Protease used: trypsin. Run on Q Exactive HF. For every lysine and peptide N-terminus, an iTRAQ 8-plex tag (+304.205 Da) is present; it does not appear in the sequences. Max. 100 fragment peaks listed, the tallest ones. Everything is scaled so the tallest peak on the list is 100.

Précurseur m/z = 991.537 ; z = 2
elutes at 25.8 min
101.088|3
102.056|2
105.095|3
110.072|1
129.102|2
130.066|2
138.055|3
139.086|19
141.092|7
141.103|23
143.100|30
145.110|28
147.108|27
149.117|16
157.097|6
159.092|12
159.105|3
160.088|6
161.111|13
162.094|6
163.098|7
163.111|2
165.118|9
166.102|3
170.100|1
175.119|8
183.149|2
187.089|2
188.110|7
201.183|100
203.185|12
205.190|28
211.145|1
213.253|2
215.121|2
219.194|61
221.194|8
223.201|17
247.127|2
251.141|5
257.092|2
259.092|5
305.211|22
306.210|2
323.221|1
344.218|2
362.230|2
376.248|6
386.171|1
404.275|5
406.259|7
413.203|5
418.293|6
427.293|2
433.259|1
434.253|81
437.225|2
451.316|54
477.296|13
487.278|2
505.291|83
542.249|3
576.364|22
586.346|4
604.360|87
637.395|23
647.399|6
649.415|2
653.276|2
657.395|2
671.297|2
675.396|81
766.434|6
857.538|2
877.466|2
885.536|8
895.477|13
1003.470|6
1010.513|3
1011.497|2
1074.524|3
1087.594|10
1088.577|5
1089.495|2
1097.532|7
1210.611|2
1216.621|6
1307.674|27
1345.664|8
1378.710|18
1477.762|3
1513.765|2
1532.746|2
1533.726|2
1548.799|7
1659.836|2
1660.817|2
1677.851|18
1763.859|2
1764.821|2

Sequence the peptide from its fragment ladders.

The precursor ion at m/z 991.537 carries charge 2+, so its neutral mass is 1981.059 Da.

y ions in order from the C-terminus, measured from water plus a proton (19.018):
y1 451.316: +432.298 = K(+304.21)
y2 637.395: +186.079 = W
y3 766.434: +129.039 = E
y4 895.477: +129.043 = E
y5 1010.513: +115.036 = D
y6 1097.532: +87.019 = S
y7 1210.611: +113.079 = L/I
y8 1307.674: +97.063 = P
y9 1378.710: +71.036 = A
y10 1477.762: +99.052 = V
y11 1548.799: +71.037 = A
From the last y ion to the intact peptide (MH+): 433.27 = E with the terminal +304.21

Beginning at a proton (1.007), read the b ions from the N-terminus:
b1 434.253: +433.246 = E with the terminal +304.21
b2 505.291: +71.038 = A
b3 604.360: +99.069 = V
b4 675.396: +71.036 = A
b6 885.536: +210.140 = a gap that fits L/I + P (order open)
b8 1087.594: +202.058 = a gap that fits A + M, or C + V, or D + S (order open)
b9 1216.621: +129.027 = E
b10 1345.664: +129.043 = E
Last b -> MH+ - H2O (whole peptide): 618.39 = a gap that fits K(+304.21) + W (order open)

EAVAPLSDEEWK is the matched peptide, and its calculated mass is 1981.062 Da. The masses do not tell L from I, so that choice is not read from the ladders.

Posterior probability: 99%
Ion assignments:
451.316,y1 +K
637.395,y2 +W
766.434,y3 +E
895.477,y4 +E
1010.513,y5 +D
1097.532,y6 +S
1210.611,y7 +L
1307.674,y8 +P
1378.710,y9 +A
1477.762,y10 +V
1548.799,y11 +A
434.253,b1 +E
505.291,b2 +A
604.360,b3 +V
675.396,b4 +A
885.536,b6 +PL
1087.594,b8 +SD
1216.621,b9 +E
1345.664,b10 +E
877.466,y4-18
487.278,b2-18
586.346,b3-18
657.395,b4-18
1513.765,b11-18
406.259,a1
477.296,a2
576.364,a3
647.399,a4
857.538,a6
183.149,internal PL-28
211.145,internal PL
259.092,internal EE
413.203,internal PLSD
102.056,imm E
159.092,imm W
305.211,whole tag